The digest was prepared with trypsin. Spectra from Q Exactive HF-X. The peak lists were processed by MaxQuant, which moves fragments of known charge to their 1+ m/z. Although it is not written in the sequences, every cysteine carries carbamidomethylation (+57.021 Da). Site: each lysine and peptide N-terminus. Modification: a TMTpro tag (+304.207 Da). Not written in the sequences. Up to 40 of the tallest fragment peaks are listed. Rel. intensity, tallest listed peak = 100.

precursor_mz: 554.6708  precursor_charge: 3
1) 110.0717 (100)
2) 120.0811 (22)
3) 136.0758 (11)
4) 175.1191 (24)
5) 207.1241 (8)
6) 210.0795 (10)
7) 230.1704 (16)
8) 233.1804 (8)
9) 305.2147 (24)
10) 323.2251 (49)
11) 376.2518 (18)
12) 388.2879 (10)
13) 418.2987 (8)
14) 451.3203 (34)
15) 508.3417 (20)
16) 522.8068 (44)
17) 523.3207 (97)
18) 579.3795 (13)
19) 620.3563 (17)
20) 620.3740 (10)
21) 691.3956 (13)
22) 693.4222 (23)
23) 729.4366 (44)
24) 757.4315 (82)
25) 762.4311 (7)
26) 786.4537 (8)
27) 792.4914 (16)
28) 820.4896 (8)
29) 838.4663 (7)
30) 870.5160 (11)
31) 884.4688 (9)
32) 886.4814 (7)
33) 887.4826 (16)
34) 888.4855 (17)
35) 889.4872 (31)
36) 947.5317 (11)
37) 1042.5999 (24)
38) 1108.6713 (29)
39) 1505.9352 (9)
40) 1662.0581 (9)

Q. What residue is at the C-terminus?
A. Lysine, K.

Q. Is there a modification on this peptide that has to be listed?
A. Nope.

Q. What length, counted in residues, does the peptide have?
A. Its length is 10 residues.

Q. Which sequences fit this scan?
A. AFPHLVNAGK
Match confidence: 0.99

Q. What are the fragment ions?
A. 110.0717 imm H, 523.3207 b2, 757.4315 b4, 729.4366 a4, 451.3203 y1, 305.2147 whole tag, 693.4222 y4, 120.0811 imm F, 508.3417 y2, 376.2518 b1, 792.4914 y5, 579.3795 y3, 870.5160 b5, 620.3740 b3

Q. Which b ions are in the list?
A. b1, b2, b3, b4 and b5.

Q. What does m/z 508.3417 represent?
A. The peak at m/z 508.3417 comes from y2, that is, the last 2 residues (GK), charge 1+.